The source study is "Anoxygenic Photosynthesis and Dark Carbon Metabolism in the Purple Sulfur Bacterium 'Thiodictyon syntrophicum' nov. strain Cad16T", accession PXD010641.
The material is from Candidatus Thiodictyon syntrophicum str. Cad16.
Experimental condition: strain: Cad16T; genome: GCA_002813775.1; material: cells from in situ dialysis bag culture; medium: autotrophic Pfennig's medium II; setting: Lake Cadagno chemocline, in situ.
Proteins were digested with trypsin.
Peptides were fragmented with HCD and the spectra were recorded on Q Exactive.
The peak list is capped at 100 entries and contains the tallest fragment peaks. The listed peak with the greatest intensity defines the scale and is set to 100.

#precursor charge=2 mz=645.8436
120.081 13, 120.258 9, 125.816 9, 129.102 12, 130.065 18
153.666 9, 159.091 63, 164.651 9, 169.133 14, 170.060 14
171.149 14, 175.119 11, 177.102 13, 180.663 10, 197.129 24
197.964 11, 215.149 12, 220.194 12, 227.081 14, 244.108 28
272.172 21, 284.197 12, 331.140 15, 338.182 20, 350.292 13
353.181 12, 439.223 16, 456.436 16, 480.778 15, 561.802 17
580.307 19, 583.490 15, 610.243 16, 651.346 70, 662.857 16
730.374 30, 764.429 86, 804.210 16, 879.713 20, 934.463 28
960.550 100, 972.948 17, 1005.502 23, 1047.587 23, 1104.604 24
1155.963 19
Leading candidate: WGSPVLALEYR
Estimated probability: 99%
Other possibilities: none close
Modified residues: none; Molecular formula: C61H91N15O16; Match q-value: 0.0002; Protein match: PA14 domain-containing protein (THSYN_14705, A0A2K8U933); Location: 454-464; Taxon: Candidatus Thiodictyon; Measured neutral mass: 1289.673 Da
Identified fragments: 159.091 -> imm W | 169.133 -> int(PV-CO) | 175.119 -> y1 | 197.129 -> int(PV) | 244.108 -> b2 | 284.197 -> int(VLA) | 331.140 -> b3 | 338.182 -> y2 | 480.778 -> y8^2+ | 580.307 -> y4 | 651.346 -> y5 | 764.429 -> y6 | 960.550 -> y8 | 1047.587 -> y9 | 1104.604 -> y10